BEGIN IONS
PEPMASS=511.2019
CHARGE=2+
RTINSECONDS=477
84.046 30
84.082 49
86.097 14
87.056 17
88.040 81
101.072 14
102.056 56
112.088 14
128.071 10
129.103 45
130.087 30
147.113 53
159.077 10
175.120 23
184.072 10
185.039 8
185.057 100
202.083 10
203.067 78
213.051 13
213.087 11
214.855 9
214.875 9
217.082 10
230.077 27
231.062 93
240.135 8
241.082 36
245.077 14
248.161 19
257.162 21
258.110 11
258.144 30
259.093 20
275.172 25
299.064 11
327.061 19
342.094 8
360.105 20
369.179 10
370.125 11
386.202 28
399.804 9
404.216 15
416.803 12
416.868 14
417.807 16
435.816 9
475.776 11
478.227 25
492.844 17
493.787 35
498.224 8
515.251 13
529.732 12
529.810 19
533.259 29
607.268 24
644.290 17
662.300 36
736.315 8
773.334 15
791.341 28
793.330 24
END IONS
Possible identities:
- DDEEEEQK: very high
Modified residues: none
Molecular formula: C39H60N10O22
Calculated mass: 1020.3884 Da
Precursor mass error: +0.9 ppm
Intensity explained: 61%
Protein: Beta-catenin-like protein 1 (CTNNBL1, Q8WYA6)
Order not fixed by the main ion series: none
Fragment matches: y1+ 147.11, y2+ 275.17, y3+ 404.22, y4+ 533.26, y5+ 662.30, y6+ 791.34, b2+ 231.06, b3+ 360.11, y1-H2O+ 129.10, y1-NH3+ 130.09, y2-H2O+ 257.16, y2-NH3+ 258.14, y3-H2O+ 386.20, y4-H2O+ 515.25, y5-H2O+ 644.29, y6-H2O+ 773.33, b2-H2O+ 213.05, b3-H2O+ 342.09, a1+ 88.04, a2+ 203.07, internal DE-CO 217.08, internal EE-H2O 241.08, internal DE 245.08, internal EQ 258.11, internal EE 259.09, imm E-H2O 84.05, imm K-NH3 84.08, imm Q 101.07, imm E 102.06

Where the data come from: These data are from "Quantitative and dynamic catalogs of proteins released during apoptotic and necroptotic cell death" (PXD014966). Sample origin: Homo sapiens. Sample conditions: time: 7 h; method: label-free. The protein sample was treated with trypsin for digestion. The technique used to fragment the peptides was HCD.